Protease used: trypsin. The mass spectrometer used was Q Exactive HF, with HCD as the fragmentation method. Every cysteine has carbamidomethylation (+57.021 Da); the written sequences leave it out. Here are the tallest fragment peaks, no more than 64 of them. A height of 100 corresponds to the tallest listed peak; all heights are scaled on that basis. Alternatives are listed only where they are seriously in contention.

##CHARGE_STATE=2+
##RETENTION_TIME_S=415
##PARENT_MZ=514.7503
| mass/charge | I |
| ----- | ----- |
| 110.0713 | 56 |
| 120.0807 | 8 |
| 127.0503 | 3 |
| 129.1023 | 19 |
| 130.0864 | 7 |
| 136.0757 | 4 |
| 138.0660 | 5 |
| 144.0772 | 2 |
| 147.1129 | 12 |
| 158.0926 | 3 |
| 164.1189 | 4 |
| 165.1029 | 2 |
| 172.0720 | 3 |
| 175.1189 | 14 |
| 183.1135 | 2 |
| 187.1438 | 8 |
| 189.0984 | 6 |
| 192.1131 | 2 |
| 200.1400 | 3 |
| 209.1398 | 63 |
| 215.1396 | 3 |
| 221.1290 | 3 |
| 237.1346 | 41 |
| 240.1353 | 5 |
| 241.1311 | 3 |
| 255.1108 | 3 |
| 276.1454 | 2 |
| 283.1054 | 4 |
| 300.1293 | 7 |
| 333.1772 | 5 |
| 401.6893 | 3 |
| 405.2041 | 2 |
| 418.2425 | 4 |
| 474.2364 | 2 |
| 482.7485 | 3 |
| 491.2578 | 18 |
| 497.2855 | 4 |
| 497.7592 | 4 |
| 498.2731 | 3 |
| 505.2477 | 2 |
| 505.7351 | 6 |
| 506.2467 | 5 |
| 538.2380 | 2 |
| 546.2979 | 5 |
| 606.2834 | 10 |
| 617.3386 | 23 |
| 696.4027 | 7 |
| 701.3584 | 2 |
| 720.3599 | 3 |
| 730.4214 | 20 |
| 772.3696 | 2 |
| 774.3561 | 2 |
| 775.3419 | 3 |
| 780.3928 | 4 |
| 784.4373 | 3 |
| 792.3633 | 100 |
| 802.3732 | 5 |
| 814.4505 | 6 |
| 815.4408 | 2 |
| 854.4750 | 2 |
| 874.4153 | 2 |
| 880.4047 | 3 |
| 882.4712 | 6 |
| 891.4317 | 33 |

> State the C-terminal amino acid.
It is arginine (R).

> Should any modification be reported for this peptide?
No modification to report.

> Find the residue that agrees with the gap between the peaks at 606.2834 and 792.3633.
gap=186.0799; residue=tryptophan (W); residue mass=186.0793

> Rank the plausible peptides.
{"HVWDTQSR": "high"}

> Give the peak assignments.
  110.0713 imm H
  158.0926 y1-NH3
  175.1189 y1
  209.1398 a2
  237.1346 b2
  405.2041 b3-H2O
  491.2578 y4
  538.2380 b4
  606.2834 y5
  774.3561 y6-H2O
  775.3419 y6-NH3
  792.3633 y6
  891.4317 y7

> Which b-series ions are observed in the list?
b2 and b4.